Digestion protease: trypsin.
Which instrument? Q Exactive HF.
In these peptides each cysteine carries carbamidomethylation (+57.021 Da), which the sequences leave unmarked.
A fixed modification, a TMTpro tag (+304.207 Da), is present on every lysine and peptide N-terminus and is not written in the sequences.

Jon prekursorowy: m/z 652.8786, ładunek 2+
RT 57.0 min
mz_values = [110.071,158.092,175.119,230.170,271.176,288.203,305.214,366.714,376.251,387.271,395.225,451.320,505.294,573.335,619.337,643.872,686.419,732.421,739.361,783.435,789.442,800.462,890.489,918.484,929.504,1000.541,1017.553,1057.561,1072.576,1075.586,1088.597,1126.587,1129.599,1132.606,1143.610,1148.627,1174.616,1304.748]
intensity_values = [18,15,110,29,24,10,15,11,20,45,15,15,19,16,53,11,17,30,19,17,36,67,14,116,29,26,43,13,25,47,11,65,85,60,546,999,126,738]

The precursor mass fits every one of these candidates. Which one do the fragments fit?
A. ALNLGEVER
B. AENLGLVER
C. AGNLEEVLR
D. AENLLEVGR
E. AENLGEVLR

Answer E: AENLGEVLR.

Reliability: 99%
Peaks accounted for:
- 1304.75: precursor
- 918.48: b6
- 175.12: y1
- 800.46: y7
- 619.34: b3
- 387.27: y3
- 1017.55: b7
- 789.44: b5
- 732.42: b4
- 929.50: y8
- 271.18: y2-17
- 376.25: b1
- 505.29: b2
- 686.42: y6
- 783.44: y7-17
- 573.34: y5
- 158.09: y1-17
- 305.21: cleaved tag
- 890.49: a6
- 643.87: precursor-18^2
- 288.20: y2